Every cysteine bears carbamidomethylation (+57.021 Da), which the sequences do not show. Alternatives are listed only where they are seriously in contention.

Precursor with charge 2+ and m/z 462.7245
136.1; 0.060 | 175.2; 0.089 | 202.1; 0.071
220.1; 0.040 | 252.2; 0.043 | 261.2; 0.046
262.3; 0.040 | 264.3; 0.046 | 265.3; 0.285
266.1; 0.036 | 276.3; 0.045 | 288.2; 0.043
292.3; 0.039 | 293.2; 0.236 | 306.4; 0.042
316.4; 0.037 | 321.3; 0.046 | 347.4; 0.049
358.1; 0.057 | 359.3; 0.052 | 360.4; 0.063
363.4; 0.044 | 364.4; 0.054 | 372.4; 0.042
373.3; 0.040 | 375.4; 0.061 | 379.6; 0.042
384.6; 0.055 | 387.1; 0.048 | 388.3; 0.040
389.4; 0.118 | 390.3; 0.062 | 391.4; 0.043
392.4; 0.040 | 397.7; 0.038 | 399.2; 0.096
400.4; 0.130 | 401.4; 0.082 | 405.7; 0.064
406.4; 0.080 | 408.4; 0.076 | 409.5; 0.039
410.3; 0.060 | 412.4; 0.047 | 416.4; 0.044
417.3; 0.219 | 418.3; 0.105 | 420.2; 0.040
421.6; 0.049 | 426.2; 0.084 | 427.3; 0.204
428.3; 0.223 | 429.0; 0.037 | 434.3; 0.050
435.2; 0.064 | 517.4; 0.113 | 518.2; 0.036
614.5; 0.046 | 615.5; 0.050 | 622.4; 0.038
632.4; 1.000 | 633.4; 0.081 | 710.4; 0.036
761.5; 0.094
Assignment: YEDQTLR, probability 99%
Mods: none | Explained intensity: 38% | Bond coverage: 6 of 6 | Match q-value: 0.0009 | Residues whose order the peaks leave open: none
Assignments:
mz,ion
175.2,y1
265.3,a2
288.2,y2
293.2,b2
389.4,y3
517.4,y4
632.4,y5
633.4,y5+i
761.5,y6

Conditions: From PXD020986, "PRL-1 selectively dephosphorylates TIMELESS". Species sampled: Drosophila melanogaster. S2 cells transfected with kinases, tagged TIM/PER and PRL-1 or PRL-1 dsRNA; copper induction, MG132 and cycloheximide; immunoprecipitation, SDS-PAGE band excision, in-gel digestion; LTQ Orbitrap Elite phosphosite identification (Proteome Discoverer msf results). Experimental condition: strain: S2; material: cells, immunoprecipitated gel band. The protein sample was treated with trypsin for digestion. Instrument used: LTQ Orbitrap Elite. Fragmentation used: CID. MS2 resolution: low (0.5 m/z tolerance).